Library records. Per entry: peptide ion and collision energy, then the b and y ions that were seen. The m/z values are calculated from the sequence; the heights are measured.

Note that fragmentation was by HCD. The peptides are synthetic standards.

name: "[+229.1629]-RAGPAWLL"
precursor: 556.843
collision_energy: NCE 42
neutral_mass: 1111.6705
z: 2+
mz: [132.102,245.186,306.195,341.714,386.271,434.753,457.308,491.295,514.330,611.383,682.420,868.499,981.583]
intensity: [14,24,18,84,18,100,4,22,7,11,92,39,2]
ion: ["y1","y2","b4^2","b5^2","b1","b6^2","b2","b7^2","b3","b4","b5","b6","b7"]

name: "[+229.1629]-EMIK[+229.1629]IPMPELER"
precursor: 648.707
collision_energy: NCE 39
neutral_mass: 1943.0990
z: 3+
mz: [175.119,304.162,322.174,359.213,417.246,480.801,490.253,537.343,546.288,585.870,603.337,643.341,651.390,671.392,727.934,764.438,774.381,793.454,820.980,871.434,885.501,960.595,984.518,1073.679]
intensity: [77,4,3,25,28,100,19,94,2,7,14,27,66,9,5,31,4,13,7,57,11,5,8,4]
ion: ["y1","y2","y5^2","b1","y3","b4^2","b2","b5^2","y4","b6^2","b3","y5","b7^2","y9^2","y10^2","b9^2","y6","y11^2","b10^2","y7","b11^2","b4","y8","b5"]

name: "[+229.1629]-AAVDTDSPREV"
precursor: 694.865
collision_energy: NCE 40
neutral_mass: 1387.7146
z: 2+
mz: [118.086,247.129,301.207,372.244,403.230,471.313,500.283,586.340,587.315,687.387,702.342,802.414,889.446,918.416,986.499,1088.522]
intensity: [2,1,46,42,5,25,18,48,100,7,2,42,9,4,4,3]
ion: ["y1","y2","b1","b2","y3","b3","y4","b4","y5","b5","y6","b6","b7","y8","b8","y10"]

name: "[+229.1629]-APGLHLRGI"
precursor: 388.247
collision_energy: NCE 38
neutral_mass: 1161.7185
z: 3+
mz: [189.123,298.187,301.207,345.224,353.216,354.729,383.240,398.260,431.767,455.282,458.309,568.366,595.367,708.452,765.473,862.526]
intensity: [1,32,68,35,4,1,2,9,7,100,64,32,40,3,7,2]
ion: ["y2","y5^2","b1","y3","b5^2","y6^2","y7^2","b2","y8^2","b3","y4","b4","y5","y6","y7","y8"]

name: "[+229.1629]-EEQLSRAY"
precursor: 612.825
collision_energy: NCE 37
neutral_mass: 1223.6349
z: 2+
mz: [182.081,253.118,359.213,409.219,486.769,488.255,522.288,616.314,729.398,737.394,816.430,866.437]
intensity: [41,23,15,9,100,24,40,56,28,13,64,19]
ion: ["y1","y2","b1","y3","b6^2","b2","b7^2","b3","b4","y6","b5","y7"]

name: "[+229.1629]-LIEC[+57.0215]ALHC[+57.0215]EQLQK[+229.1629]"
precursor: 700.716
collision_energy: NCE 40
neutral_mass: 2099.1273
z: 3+
mz: [343.254,376.276,456.338,504.334,533.799,585.381,586.308,613.815,617.418,678.336,742.365,745.412,816.449,874.520,929.533,1034.550,1066.592,1171.609]
intensity: [34,50,28,45,14,44,4,7,31,8,4,61,100,16,60,19,3,5]
ion: ["b1","y1","b2","y2","b7^2","b3","y7^2","b8^2","y3","b9^2","b10^2","b4","b5","y5","b6","y6","b7","y7"]

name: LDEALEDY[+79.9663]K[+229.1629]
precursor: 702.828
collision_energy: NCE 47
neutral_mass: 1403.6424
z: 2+
mz: [229.118,358.161,376.276,429.198,619.305,734.332,863.375,976.459,1047.496]
intensity: [100,28,45,3,34,19,2,4,1]
ion: ["b2","b3","y1","b4","y2","y3","y4","y5","y6"]

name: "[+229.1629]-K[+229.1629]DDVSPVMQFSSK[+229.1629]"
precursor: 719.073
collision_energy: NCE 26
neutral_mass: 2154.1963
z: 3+
mz: [275.674,294.218,351.731,376.276,409.245,413.237,458.779,463.308,478.757,502.295,550.340,550.821,576.818,600.355,620.334,665.876,697.408,702.455,729.905]
intensity: [2,1,21,17,91,1,16,27,2,54,66,25,9,100,1,48,63,3,49]
ion: ["y3^2","b1^2","b2^2","y1","b3^2","y5^2","b4^2","y2","y6^2","b5^2","y3","b6^2","y8^2","b7^2","y9^2","b8^2","y4","b2","b9^2"]

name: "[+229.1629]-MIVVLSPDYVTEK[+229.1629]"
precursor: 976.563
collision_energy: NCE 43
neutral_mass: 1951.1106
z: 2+
mz: [361.211,376.276,474.295,505.318,573.363,606.366,672.432,705.434,785.516,868.498,872.548,1080.578]
intensity: [100,18,83,7,61,12,24,3,5,4,1,2]
ion: ["b1","y1","b2","y2","b3","y3","b4","y4","b5","y5","b6","y7"]

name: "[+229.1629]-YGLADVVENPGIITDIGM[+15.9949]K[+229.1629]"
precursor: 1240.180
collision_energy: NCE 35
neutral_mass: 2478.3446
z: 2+
mz: [376.276,393.234,450.255,523.311,563.339,580.333,634.376,693.417,749.403,808.444,848.472,909.491,947.540,1022.575,1076.583,1135.659,1190.625,1287.678,1289.734,1344.700,1403.777,1457.784,1532.819,1570.868,1631.888,1671.916,1730.956,1786.943,1845.983,1900.026]
intensity: [19,16,15,3,24,13,18,18,100,5,47,9,38,9,39,2,55,2,18,8,5,10,4,5,3,1,2,7,1,2]
ion: ["y1","b1","b2","y2","b3","y3","b4","y4","b5","y5","b6","y6","b7","y7","b8","y8","b9","b10","y10","b11","y11","b12","y12","b13","y13","b14","y14","b15","y15","b16"]